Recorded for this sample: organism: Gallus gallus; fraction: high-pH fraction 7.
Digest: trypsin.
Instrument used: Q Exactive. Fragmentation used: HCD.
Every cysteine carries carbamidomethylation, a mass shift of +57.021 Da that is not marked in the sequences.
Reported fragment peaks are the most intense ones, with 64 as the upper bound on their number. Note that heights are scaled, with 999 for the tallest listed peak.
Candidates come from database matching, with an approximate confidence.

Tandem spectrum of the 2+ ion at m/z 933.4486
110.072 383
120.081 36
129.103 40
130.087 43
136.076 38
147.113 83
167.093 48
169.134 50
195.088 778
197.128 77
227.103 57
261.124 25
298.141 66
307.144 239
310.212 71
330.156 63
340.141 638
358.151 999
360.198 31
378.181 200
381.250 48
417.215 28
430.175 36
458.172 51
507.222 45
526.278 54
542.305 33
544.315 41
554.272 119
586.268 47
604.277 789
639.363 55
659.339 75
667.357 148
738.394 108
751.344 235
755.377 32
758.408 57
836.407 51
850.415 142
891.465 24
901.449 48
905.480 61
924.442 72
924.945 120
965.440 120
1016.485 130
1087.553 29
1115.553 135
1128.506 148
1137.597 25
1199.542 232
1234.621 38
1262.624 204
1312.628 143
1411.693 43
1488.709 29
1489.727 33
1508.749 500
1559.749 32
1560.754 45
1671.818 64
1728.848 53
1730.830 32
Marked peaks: 147.113: y1 +K, 307.144: y2 +C, 378.181: y3 +A, 507.222: y4 +E, 604.277: y5 +P, 751.344: y6 +F, 850.415: y7 +V, 965.440: y8 +D, 1128.506: y9 +Y, 1199.542: y10 +A, 1312.628: y11 +I, 1411.693: y12 +V, 1508.749: y13 +P, 1671.818: y14 +Y, 836.407: y14 2+, 195.088: b2 +HG, 358.151: b3 +Y, 554.272: b5 +PV, 667.357: b6 +I, 738.394: b7 +A, 1016.485: b9 +YD, 1115.553: b10 +V, 1262.624: b11 +F, 1488.709: b13 +PE, 1559.749: b14 +A, 129.103: y1-H2O, 130.087: y1-NH3, 586.268: y5-H2O, 340.141: b3-H2O, 167.093: a2, 330.156: a3, 526.278: a5, 639.363: a6, 1087.553: a10, 1234.621: a11, 924.442: prec-H2O 2+, 169.134: int. PV-CO, 197.128: int. PV, 227.103: int. PE, 261.124: int. YP, 298.141: int. PEA, 310.212: int. PVI, 381.250: int. PVIA, 417.215: int. GYPV, 458.172: int. PEAC, 544.315: int. PVIAY, 659.339: int. PVIAYD, 110.072: Imm-H, 120.081: Imm-F, 136.076: Imm-Y, 924.945: prec-H2O 2+ M+1, 1560.754: b14 M+1
Candidate sequences:
1. HGYPVIAYDVFPEACK (0.99)
Mods: only the fixed ones | Formula: C87H124N20O24S | Calculated mass: 1864.8818 Da | Share of listed intensity explained: 95% | Cleavages seen: 14 of 15 | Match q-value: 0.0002 | Protein match: 3-hydroxyisobutyrate dehydrogenase (HIBADH, A0A1D5PH80) | Protein positions: 58-73 | Precursor neutral mass: 1864.883 Da | Order not shown by the fragments: H1-G2